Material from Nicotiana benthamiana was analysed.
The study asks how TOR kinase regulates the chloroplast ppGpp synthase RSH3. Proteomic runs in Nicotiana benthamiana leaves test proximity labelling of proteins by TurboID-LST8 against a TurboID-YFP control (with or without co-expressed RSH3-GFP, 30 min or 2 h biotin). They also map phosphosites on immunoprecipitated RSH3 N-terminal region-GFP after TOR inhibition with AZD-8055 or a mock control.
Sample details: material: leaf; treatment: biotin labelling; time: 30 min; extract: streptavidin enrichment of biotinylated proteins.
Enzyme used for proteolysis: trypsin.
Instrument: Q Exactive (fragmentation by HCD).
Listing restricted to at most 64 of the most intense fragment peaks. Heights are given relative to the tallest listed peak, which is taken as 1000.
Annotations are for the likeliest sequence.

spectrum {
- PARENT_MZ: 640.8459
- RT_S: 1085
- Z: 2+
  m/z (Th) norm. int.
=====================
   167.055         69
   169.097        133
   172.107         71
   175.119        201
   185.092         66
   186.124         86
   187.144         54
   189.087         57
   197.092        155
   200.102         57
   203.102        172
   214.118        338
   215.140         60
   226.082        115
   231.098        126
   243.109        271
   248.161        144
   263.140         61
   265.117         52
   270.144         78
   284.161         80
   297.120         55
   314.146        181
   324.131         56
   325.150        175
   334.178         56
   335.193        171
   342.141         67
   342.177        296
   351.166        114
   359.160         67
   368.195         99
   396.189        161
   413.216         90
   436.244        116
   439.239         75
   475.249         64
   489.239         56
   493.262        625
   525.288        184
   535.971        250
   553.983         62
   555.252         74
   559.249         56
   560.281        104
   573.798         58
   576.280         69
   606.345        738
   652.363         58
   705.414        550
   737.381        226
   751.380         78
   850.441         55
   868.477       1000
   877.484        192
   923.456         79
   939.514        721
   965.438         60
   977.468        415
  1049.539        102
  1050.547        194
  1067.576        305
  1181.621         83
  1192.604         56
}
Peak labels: 248.161 y2 +TK, 335.193 y3 +S, 436.244 y4 +T, 493.262 y5 +G, 606.345 y6 +I, 705.414 y7 +V, 868.477 y8 +Y, 939.514 y9 +A, 1067.576 y10 +Q, 1181.621 y11 +N, 214.118 b2 +VN, 342.177 b3 +Q, 413.216 b4 +A, 576.280 b5 +Y, 475.249 y5-H2O, 1050.547 y10-NH3, 525.288 y10-H2O++, 197.092 b2-NH3, 325.150 b3-NH3, 396.189 b4-NH3, 559.249 b5-NH3, 186.124 a2, 172.107 int QA-CO, 189.087 int TS, 200.102 int QA, 243.109 int NQ, 263.140 int YV, 314.146 int NQA, 334.178 int AYV
Call: VNQAYVIGTSTK
Assignment confidence: firm
Molecular formula: C56H93N15O19
Precursor mass error: +0.0 ppm
Share of listed intensity explained: 66%
Cleavages seen: 10 of 11
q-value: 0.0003
Measured neutral mass: 1279.677 Da